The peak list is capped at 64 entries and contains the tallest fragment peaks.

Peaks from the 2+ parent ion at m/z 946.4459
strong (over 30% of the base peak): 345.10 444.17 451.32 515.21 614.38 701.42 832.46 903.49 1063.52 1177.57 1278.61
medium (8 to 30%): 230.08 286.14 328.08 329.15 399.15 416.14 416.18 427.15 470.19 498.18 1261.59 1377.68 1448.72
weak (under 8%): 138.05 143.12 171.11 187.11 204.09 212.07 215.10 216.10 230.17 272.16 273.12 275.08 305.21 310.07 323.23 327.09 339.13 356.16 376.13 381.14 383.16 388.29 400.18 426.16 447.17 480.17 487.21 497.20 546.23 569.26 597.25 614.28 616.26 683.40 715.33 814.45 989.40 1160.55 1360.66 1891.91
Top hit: DNDVAVTNC(+57.02)AMSYK(+304.21)
Match confidence: 99%
Theoretical neutral mass: 1890.8776 Da; Precursor mass error: -0.2 ppm; Backbone bonds with an ion: 12 of 13; Taxon: Rattus norvegicus; Residues whose order the peaks leave open: D1-N2
Fragment annotation: 345.10 (b3) | 701.42 (y3) | 1278.61 (y8) | 451.32 (y1) | 832.46 (y4) | 614.38 (y2) | 903.49 (y5) | 515.21 (b5) | 1177.57 (y7) | 444.17 (b4) | 1063.52 (y6) | 230.08 (b2) | 1377.68 (y9) | 1448.72 (y10) | 498.18 (b5-NH3) | 416.18 (a4) | 328.08 (b3-NH3) | 1261.59 (y8-NH3) | 427.15 (b4-NH3) | 286.14 (internal DVA) | 329.15 (internal NDV) | 305.21 (tag ion) | 614.28 (b6) | 171.11 (internal VA) | 487.21 (a5) | 327.09 (b3-H2O) | 497.20 (b5-H2O) | 597.25 (b6-NH3) | 1160.55 (y7-NH3) | 376.13 (internal TNC(+57.02)) | 215.10 (internal DV) | 426.16 (b4-H2O) | 683.40 (y3-H2O) | 187.11 (internal DV-CO) | 143.12 (internal VA-CO) | 275.08 (internal NC(+57.02)) | 1360.66 (y9-NH3) | 400.18 (internal NDVA) | 715.33 (b7) | 447.17 (internal TNC(+57.02)A) | 272.16 (internal AVT) | 989.40 (b9) | 216.10 (internal TN) | 814.45 (y4-H2O) | 212.07 (b2-H2O)

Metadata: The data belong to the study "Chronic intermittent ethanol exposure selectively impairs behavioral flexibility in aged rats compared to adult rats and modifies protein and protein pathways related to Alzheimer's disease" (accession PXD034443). Sample from Rattus norvegicus. Protease for the digest: trypsin. Recorded on Q Exactive HF.